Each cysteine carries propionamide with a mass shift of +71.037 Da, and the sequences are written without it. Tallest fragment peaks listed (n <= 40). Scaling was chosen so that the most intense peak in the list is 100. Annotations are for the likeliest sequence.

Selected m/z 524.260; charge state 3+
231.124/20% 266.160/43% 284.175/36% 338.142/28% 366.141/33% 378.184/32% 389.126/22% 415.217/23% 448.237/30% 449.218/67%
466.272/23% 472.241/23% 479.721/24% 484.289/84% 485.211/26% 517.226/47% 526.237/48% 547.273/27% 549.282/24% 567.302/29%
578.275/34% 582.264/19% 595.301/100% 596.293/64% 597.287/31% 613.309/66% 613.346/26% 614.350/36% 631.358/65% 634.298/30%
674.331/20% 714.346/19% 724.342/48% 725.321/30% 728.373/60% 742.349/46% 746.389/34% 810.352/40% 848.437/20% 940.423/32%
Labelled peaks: -
Best hit: no confident match
Measured neutral mass: 1569.758 Da

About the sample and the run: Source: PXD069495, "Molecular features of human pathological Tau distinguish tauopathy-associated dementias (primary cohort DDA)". Species sampled: Homo sapiens. Conditions of this sample: material: cerebral cortex; clinical group: Alzheimer disease; extract: sarkosyl-insoluble fraction. Protein digestion was performed with trypsin. Note that the instrument was timsTOF Pro.